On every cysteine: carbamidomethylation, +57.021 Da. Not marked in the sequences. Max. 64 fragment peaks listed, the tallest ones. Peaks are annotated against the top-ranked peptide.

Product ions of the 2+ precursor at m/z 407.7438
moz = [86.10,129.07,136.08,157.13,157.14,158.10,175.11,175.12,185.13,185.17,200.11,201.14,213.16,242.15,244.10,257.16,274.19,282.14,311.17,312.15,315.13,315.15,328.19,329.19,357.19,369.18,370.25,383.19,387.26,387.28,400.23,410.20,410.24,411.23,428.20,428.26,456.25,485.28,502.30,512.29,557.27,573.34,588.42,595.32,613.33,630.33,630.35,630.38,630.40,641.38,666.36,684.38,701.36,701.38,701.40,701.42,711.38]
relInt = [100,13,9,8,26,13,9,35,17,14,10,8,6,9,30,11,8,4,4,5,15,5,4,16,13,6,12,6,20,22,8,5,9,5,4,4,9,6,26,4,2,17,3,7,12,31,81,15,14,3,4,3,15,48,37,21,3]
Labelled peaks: 274.19 [y2 +VR] | 502.30 [y4 +DL] | 573.34 [y5 +A] | 630.35 [y6 +G] | 701.40 [y7 +A] | 185.13 [b2 +LA] | 242.15 [b3 +G] | 257.16 [y2-NH3] | 370.25 [y3-NH3] | 485.28 [y4-NH3] | 613.33 [y6-NH3] | 684.38 [y7-NH3] | 410.20 [b5-H2O] | 244.10 [int(GAD)] | 315.13 [int(AGAD)] | 328.19 [int(DLV)]
Putative peptide: LAGADLVR
Est. probability: 0.99
Chemical formula: C35H63N11O11 | Error: +2.7 ppm | Cleavages seen: 5 of 7 | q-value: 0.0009 | Precursor neutral mass: 813.473 Da

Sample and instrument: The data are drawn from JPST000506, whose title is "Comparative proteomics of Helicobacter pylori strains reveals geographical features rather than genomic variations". Sample conditions: organism: Helicobacter pylori. Digest: trypsin.